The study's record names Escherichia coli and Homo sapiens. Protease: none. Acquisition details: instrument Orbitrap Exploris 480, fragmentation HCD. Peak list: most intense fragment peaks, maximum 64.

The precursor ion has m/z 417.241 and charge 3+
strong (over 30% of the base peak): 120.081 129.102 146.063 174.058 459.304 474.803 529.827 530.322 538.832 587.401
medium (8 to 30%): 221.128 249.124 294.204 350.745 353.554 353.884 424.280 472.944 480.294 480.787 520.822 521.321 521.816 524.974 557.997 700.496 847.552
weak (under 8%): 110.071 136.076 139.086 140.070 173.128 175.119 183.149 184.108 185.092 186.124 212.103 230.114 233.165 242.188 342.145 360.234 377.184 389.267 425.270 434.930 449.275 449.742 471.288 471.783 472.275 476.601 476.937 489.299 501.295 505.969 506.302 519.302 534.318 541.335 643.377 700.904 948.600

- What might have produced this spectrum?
  [Acetyl]-MQTFLKGKRV (very high, 99%)

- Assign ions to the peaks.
  - imm. F, 120.081
- a1, 146.063
- b1, 174.058
- int KG, 186.124
- int QT-H2O, 212.103
- int TF-CO, 221.128
- int QT, 230.114
- int LK, 242.188
- int TF, 249.124
- y5 2+, 294.204
- y6 2+, 350.745
- int QTF, 377.184
- y7 2+, 424.280
- y4, 459.304
- y8 2+, 474.803
- y9-H2O 2+, 529.827
- y9-NH3 2+, 530.322
- y9 2+, 538.832
- y5, 587.401
- y7, 847.552
- y8, 948.600

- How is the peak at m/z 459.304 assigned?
  The ion y4 accounts for m/z 459.304: the last 4 residues (GKRV), charge 1+.